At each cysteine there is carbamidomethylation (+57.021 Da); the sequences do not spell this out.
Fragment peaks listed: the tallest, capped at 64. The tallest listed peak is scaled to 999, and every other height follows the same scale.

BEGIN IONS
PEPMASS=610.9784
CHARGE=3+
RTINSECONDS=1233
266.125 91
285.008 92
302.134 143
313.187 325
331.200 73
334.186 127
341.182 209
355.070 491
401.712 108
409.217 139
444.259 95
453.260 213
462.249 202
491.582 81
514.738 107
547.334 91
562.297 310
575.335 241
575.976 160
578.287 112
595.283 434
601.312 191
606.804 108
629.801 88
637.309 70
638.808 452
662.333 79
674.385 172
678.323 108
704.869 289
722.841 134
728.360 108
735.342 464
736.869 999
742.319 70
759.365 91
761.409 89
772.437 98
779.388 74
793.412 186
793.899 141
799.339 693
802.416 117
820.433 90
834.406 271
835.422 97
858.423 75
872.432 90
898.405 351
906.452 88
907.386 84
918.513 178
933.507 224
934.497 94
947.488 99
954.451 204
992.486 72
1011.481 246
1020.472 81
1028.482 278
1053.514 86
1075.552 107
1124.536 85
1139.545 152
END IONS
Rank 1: SGTLPVHQIVGM[Oxidation]GEAYR
Reliability: 99%
Other possibilities: none close
Calculated monoisotopic mass: 1829.9094 Da
Precursor error: +2.2 ppm
Share of listed intensity explained: 58%
Labelled peaks:
266.125 int. HQ
334.186 int. PVH
341.182 b4-H2O
401.712 b8-H2O²⁺
409.217 y3
462.249 int. PVHQ
595.283 y5
606.804 y11-CH4SO²⁺
629.801 y11-H2O²⁺
638.808 y11²⁺
678.323 y6-CH4SO
704.869 y13-CH4SO²⁺
728.360 y13-NH3²⁺
735.342 y7-CH4SO
736.869 y13²⁺
742.319 y6
761.409 y14-CH4SO²⁺
793.412 y14²⁺
799.339 y7
802.416 b8-H2O
820.433 b8
834.406 y8-CH4SO
835.422 y15-NH3²⁺
872.432 y16²⁺
898.405 y8
933.507 b9
947.488 y9-CH4SO
1011.481 y9
1075.552 y10-CH4SO
1139.545 y10

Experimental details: Digestion was done with trypsin. The instrument was Orbitrap Exploris 480, and the fragmentation method was HCD.